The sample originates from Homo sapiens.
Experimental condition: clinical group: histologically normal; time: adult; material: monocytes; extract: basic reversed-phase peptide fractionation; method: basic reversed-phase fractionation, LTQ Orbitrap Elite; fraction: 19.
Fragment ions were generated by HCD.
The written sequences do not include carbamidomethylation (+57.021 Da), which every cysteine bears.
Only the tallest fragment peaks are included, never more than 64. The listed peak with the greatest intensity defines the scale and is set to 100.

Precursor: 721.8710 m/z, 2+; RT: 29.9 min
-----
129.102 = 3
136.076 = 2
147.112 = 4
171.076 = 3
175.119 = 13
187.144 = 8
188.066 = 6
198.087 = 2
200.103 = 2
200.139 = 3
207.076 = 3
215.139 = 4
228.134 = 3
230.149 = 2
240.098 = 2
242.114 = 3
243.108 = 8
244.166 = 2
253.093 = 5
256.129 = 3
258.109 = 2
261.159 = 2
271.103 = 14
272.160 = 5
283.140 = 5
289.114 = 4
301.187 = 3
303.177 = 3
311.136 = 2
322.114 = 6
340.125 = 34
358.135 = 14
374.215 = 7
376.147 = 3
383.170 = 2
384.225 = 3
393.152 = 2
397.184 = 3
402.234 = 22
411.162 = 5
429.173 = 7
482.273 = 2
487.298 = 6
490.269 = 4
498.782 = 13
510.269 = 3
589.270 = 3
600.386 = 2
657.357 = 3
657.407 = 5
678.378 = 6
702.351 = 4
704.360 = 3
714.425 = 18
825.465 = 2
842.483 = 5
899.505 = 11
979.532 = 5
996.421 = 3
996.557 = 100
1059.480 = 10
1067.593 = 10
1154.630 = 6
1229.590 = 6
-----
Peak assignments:
| m/z | ion |
|---|---|
| 175.119 | y1 |
| 188.066 | b2 |
| 200.103 | internal AQ |
| 228.134 | internal GGI |
| 243.108 | internal GQG |
| 256.129 | internal SAP |
| 271.103 | b3-H2O |
| 283.140 | internal PGQ |
| 289.114 | b3 |
| 303.177 | y2 |
| 358.135 | b4-H2O |
| 374.215 | y3 |
| 376.147 | b4 |
| 397.184 | internal PGQGG |
| 429.173 | b5-H2O |
| 487.298 | y4 |
| 490.269 | y10-NH3++ |
| 498.782 | y10++ |
| 510.269 | internal PGQGGI |
| 600.386 | y5 |
| 657.407 | y6 |
| 714.425 | y7 |
| 842.483 | y8 |
| 899.505 | y9 |
| 979.532 | y10-NH3 |
| 996.557 | y10 |
| 1067.593 | y11 |
| 1154.630 | y12 |
Sequences that fit:
  [Carbamyl]-GSTSAPGQGGILAQR (99%)
Molecular formula: C58H99N21O22
Bond coverage: 13 of 14
Measured neutral mass: 1441.727 Da